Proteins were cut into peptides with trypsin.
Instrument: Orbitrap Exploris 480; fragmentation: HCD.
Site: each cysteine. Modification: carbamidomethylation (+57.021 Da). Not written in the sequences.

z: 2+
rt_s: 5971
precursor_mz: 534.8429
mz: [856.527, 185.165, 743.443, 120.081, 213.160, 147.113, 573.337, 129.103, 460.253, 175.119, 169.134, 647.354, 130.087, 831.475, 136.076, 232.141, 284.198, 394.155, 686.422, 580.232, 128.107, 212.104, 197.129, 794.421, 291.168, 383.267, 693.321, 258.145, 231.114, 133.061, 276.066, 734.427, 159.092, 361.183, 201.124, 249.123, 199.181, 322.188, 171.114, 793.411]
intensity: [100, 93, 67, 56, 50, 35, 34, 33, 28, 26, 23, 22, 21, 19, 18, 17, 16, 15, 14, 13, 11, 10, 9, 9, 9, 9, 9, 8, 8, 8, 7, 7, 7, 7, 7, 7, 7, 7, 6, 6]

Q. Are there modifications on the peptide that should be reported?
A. No, none.

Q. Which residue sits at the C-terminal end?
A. Arginine (R).

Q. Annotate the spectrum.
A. 175.119 y1 +R, 232.141 y2 +G, 361.183 y3 +E, 460.253 y4 +V, 573.337 y5 +I, 686.422 y6 +L, 743.443 y7 +G, 856.527 y8 +L, 213.160 b2 +LV, 383.267 b4 +LG, 185.165 a2, 171.114 int. LG, 284.198 int. LGL

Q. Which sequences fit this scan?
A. LVLGLIVEGR
Confidence: 99%
Other contenders: none

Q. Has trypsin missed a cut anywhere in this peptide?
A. Missed sites: 0.